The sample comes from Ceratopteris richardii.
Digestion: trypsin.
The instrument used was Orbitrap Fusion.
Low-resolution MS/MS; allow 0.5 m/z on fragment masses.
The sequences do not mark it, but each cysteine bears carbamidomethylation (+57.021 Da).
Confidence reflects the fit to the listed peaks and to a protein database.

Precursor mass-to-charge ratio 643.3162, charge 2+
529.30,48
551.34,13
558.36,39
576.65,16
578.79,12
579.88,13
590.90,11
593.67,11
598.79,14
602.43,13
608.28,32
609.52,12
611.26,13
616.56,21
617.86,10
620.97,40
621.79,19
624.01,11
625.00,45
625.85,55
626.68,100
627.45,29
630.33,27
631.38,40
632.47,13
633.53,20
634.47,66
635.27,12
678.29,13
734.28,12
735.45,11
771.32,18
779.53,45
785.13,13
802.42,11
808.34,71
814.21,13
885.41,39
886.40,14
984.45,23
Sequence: VAMVNYGPSYGK [0.99]
Modifications: none
Molecular formula: C58H88N14O17S
Calculated monoisotopic mass: 1284.6173 Da
Error: +0.5 ppm
Explained intensity: 25%
Bonds covered: 6 of 11
Assigned peaks: 634.47 prec-H2O 2+, 558.36 y10 2+, 885.41 y8, 608.28 y6, 984.45 y9, 771.32 y7, 886.40 y8 13C, 551.34 y5, 678.29 b6